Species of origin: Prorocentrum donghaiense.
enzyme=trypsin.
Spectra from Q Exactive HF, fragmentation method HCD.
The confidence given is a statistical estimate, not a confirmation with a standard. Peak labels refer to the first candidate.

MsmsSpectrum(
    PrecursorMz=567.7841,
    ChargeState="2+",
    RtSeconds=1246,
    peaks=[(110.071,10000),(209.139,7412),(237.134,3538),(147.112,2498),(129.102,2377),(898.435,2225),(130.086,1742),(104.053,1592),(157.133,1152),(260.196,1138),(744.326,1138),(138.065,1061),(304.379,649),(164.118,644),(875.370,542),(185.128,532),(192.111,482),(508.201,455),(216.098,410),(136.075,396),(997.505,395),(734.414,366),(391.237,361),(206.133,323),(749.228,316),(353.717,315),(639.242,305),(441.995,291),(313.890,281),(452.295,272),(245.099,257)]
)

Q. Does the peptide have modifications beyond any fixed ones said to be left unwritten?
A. Modifications to report: none.

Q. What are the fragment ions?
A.
| m/z | ion |
|---|---|
| 104.05 | immonium M |
| 110.07 | immonium H |
| 129.10 | y1-H2O |
| 130.09 | y1-NH3 |
| 136.08 | immonium Y |
| 147.11 | y1 |
| 209.14 | a2 |
| 237.13 | b2 |
| 260.20 | y2 |
| 391.24 | y3 |
| 744.33 | b7 |
| 875.37 | b8 |
| 898.44 | y8 |
| 997.51 | y9 |

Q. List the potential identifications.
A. HVSGEYAMLK
Certainty: 99%